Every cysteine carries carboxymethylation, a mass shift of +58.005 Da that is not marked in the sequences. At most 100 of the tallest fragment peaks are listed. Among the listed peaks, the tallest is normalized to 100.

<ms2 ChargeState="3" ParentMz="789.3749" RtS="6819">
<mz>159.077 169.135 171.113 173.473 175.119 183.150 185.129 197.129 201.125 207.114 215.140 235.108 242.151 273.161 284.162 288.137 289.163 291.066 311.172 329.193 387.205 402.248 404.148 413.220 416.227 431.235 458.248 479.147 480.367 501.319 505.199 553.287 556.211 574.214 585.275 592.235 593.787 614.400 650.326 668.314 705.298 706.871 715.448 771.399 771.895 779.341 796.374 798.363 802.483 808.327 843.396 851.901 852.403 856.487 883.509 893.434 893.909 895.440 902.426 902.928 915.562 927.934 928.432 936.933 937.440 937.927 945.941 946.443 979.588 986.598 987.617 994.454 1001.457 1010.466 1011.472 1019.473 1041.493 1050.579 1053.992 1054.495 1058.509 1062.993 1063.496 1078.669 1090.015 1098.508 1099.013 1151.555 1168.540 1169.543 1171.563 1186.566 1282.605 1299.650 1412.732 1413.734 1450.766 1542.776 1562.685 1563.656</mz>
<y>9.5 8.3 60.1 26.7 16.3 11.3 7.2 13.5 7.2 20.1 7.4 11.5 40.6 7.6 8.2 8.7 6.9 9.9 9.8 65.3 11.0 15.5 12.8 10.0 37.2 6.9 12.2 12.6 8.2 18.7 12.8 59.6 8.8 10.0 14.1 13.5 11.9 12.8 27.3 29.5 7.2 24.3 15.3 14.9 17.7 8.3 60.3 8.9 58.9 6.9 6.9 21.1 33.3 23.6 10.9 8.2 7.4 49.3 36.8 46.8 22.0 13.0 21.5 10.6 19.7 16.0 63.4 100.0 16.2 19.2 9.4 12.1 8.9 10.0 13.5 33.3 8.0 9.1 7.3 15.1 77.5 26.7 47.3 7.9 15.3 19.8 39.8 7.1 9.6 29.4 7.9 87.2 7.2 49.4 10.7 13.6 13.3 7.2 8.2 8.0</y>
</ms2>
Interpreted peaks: {"y1": 175.12, "y3": 329.19, "y4": 416.23, "y5": 553.29, "y6": 668.31, "y7": 796.37, "y8": 895.44, "y9": 1058.51, "y10": 1186.57, "y10 2+": 593.79, "y11": 1299.65, "y11 2+": 650.33, "y12": 1412.73, "y12 2+": 706.87, "y13 2+": 771.40, "y14 2+": 851.90, "y15 2+": 902.43, "y16 2+": 945.94, "y18 2+": 1062.99, "y19 2+": 1098.51, "b2": 171.11, "b3": 242.15, "b18 2+": 1019.47, "y7-NH3": 779.34, "y10-NH3": 1169.54, "y10-NH3 2+": 585.28, "y14-NH3 2+": 843.40, "y15-NH3 2+": 893.91, "y16-H2O 2+": 936.93, "y18-H2O 2+": 1053.99, "b4-H2O": 311.17, "b18-H2O 2+": 1010.47, "internal-AS": 159.08, "internal-LA": 185.13, "internal-SF-CO": 207.11, "internal-SF": 235.11, "internal-CE": 291.07, "internal-CEL": 404.15, "internal-STCE": 479.15, "internal-TCEL": 505.20, "y13 2+ isotope": 771.90, "y14 2+ isotope": 852.40, "y15 2+ isotope": 902.93, "y16-H2O 2+ isotope": 937.44, "y16 2+ isotope": 946.44, "y18-H2O 2+ isotope": 1054.50, "y18 2+ isotope": 1063.50, "y19 2+ isotope": 1099.01, "y12 isotope": 1413.73}
Possible sequences:
  GLASFSTCELIQYVQDHSPGR, 99%
Mods: only the fixed ones
Monoisotopic mass: 2365.1009 Da
Backbone bonds with an ion: 17 of 20
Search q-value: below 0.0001
Order taken from the database: G1-L2, S4-F5, P19-G20
Probable second peptide in the scan: KPLVIIAEDVDGEALSTLVLNR (3+, m/z 789.12): y2 289.16, y3 402.25, y4 501.32, y5 614.40, y6 715.45, y7 802.48, y8 915.56, b9 979.59, y9 986.60

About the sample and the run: The biological source of the sample is Sus scrofa. Conditions of this sample: material: vocal fold; treatment: decellularized. Peptides were generated by digestion with trypsin. The spectra were recorded on Orbitrap Fusion.